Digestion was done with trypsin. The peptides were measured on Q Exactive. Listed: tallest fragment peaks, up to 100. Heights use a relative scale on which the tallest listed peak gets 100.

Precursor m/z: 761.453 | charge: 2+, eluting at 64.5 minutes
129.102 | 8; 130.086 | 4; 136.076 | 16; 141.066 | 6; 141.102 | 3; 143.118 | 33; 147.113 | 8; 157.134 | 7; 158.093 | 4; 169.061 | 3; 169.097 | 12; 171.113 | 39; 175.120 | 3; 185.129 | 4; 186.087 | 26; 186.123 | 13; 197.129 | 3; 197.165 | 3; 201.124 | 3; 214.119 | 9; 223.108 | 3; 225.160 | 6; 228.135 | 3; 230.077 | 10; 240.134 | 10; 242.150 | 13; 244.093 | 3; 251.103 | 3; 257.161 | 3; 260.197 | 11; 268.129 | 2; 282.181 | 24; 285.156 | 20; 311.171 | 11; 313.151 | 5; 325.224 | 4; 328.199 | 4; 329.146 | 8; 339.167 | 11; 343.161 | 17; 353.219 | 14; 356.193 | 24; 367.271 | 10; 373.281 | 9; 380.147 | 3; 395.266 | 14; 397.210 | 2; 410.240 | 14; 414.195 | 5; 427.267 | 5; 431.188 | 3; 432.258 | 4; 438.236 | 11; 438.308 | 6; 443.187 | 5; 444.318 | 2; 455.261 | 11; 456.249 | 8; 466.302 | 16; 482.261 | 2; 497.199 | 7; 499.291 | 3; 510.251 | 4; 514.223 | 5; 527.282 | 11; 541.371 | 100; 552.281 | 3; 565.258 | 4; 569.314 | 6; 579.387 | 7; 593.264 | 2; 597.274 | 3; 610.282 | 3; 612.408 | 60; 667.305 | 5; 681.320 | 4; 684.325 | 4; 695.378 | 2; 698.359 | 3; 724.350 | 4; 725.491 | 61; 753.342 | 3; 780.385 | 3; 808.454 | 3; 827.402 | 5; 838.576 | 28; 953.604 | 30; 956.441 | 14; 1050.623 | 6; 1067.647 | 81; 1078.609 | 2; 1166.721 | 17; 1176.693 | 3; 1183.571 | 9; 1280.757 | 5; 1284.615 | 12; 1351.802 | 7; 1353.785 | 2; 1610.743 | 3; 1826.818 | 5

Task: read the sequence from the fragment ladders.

The precursor appears at m/z 761.453 with charge 2+; its neutral mass is 1520.891 Da.

y ladder, starting at 19.018 for water plus a proton, read from the C-terminus:
y1 147.113: +128.095 = K
y2 260.197: +113.084 = L/I
y3 373.281: +113.084 = L/I
y4 444.318: +71.037 = A
y5 541.371: +97.053 = P
y6 612.408: +71.037 = A
y7 725.491: +113.083 = L/I
y8 838.576: +113.085 = L/I
y9 953.604: +115.028 = D
y10 1067.647: +114.043 = N
y11 1166.721: +99.074 = V
y12 1280.757: +114.036 = N
y13 1351.802: +71.045 = A
Beyond the last y ion, up to the whole peptide (MH+): 170.10 = possibly A + V, or G + L/I

b fragments, read from the N-terminus, starting with one proton (1.007):
b2 171.113: +170.106 = possibly A + V, or G + L/I
b3 242.150: +71.037 = A
b4 356.193: +114.043 = N
b5 455.261: +99.068 = V
b7 684.325: +229.064 = possibly D + N

Sequence with mass gaps: [gap 170.106]ANVNDLLAPALLK. L is written for L/I.

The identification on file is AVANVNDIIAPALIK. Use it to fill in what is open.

AV weighs 170.106, for the gap of 170.106.
The whole peptide comes to 1520.893 Da, against 1520.891 measured.

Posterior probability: 99%
Fragment matches: 147.113 (y1) | 260.197 (y2) | 373.281 (y3) | 444.318 (y4) | 541.371 (y5) | 612.408 (y6) | 725.491 (y7) | 838.576 (y8) | 953.604 (y9) | 1067.647 (y10) | 1166.721 (y11) | 1280.757 (y12) | 1351.802 (y13) | 171.113 (b2) | 242.150 (b3) | 356.193 (b4) | 455.261 (b5) | 684.325 (b7) | 129.102 (y1-H2O) | 130.086 (y1-NH3) | 1050.623 (y10-NH3) | 339.167 (b4-NH3) | 438.236 (b5-NH3) | 552.281 (b6-NH3) | 667.305 (b7-NH3) | 780.385 (b8-NH3) | 143.118 (a2) | 328.199 (a4) | 427.267 (a5) | 141.102 (int AP-CO) | 158.093 (int AN-CO) | 169.097 (int AP) | 186.087 (int AN) | 186.123 (int NV-CO) | 214.119 (int NV) | 230.077 (int ND) | 240.134 (int APA) | 282.181 (int IAP) | 285.156 (int VAN) | 329.146 (int VND) | 343.161 (int NDI) | 353.219 (int IAPA) | 395.266 (int IIAP) | 443.187 (int NVND) | 456.249 (int NDII)
Likely also present: ALDNLDQINDVTDYYTNIEEEHKER, 4+, precursor 760.11. Ions: 175.120 (y1) | 185.129 (b2) | 432.258 (y3) | 527.282 (b5) | 569.314 (y4) | 698.359 (y5) | 827.402 (y6) | 956.441 (y7) | 1183.571 (y9) | 1284.615 (y10) | 1610.743 (y12) | 1826.818 (y14)